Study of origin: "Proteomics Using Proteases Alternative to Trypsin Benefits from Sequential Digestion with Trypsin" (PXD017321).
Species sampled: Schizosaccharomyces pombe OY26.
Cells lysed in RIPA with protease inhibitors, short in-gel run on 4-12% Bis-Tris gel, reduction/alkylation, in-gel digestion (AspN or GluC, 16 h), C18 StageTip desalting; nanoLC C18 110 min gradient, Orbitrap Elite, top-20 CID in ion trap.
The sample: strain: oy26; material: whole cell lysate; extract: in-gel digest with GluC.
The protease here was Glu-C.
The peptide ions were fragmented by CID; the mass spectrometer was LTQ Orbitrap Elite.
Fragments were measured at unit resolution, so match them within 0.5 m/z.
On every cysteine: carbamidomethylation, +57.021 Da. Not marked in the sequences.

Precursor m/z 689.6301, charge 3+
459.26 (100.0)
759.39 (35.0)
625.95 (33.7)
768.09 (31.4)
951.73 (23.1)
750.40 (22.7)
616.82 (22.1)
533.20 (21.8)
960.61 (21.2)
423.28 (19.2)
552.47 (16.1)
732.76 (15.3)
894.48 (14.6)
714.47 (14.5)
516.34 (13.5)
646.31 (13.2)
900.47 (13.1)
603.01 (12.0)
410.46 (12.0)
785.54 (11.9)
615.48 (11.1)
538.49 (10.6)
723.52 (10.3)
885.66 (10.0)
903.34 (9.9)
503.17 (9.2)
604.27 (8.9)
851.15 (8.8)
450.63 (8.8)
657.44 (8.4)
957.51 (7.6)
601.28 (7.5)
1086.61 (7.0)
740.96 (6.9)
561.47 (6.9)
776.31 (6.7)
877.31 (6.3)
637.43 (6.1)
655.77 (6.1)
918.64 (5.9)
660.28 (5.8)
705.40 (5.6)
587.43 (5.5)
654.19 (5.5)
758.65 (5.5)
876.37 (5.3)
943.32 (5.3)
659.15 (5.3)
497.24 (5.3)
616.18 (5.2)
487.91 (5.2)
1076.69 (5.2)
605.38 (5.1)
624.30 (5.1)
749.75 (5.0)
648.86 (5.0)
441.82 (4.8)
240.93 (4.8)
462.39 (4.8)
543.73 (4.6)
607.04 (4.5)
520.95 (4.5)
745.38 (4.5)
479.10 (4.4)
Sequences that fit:
* SAKGSSDENEANTATAPSSNE - 0.99
Precursor mass error: +0.6 ppm
Intensity explained: 26%
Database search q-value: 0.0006
Taxon: Schizosaccharomyces pombe
Observed mass: 2065.868 Da
Residues the ladder does not order: S1-N9, A11-N12, P17-S19
Fragment assignments:
  533.20 y5+
  604.27 y6+ +A
  705.40 y7+ +T
  776.31 y8+ +A
  877.31 y9+ +T
  876.37 b9+
  503.17 b10++ +E
  646.31 b13++ +ANT
  732.76 b15++ +AT
  768.09 b16++ +A
  903.34 b19++ +PSS
  960.61 b20++ +N
  616.18 b7-NH3+
  745.38 b8-NH3+
  723.52 b15-H2O++
  851.15 b18-H2O++
  894.48 b19-H2O++